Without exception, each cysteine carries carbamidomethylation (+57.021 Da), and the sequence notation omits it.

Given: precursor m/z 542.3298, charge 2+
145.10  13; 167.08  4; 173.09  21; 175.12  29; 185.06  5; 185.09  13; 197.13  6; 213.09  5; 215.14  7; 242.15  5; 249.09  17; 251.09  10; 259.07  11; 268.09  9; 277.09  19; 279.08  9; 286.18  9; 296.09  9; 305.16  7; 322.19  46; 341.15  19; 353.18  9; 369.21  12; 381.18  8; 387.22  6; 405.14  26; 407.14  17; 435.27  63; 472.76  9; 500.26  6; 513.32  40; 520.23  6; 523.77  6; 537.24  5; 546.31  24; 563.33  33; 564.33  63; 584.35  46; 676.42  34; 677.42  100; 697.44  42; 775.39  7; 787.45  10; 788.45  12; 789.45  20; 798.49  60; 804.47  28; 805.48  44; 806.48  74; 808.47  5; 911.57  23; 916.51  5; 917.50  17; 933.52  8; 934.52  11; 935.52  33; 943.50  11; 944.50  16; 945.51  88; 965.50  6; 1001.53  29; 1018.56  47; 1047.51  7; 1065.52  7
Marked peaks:
* 175.12 = y1 +R
* 513.32 = y4 +PLQ
* 584.35 = y5 +A
* 697.44 = y6 +L
* 798.49 = y7 +T
* 911.57 = y8 +L
* 173.09 = b2 +TA
* 286.18 = b3 +L
* 387.22 = b4 +T
* 369.21 = b4-H2O
* 145.10 = a2
Call: TALTLAPLQR (99%)
Modified residues: none
Elemental formula: C48H86N14O14
Monoisotopic mass: 1082.6448 Da
Error: +0.2 ppm
Residues the ladder does not order: T1-A2, P7-Q9

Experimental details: Organisms in this study: Spodoptera frugiperda and Trichoplusia ni. Sample conditions: strain: High Five; material: cells; extract: tryptic peptides, high pH reversed-phase prefractionated; method: MaxQuant Andromeda peak list, HCD FTMS. Enzyme: trypsin. Processing: isotope clusters collapsed and converted to charge 1; other peaks left as measured.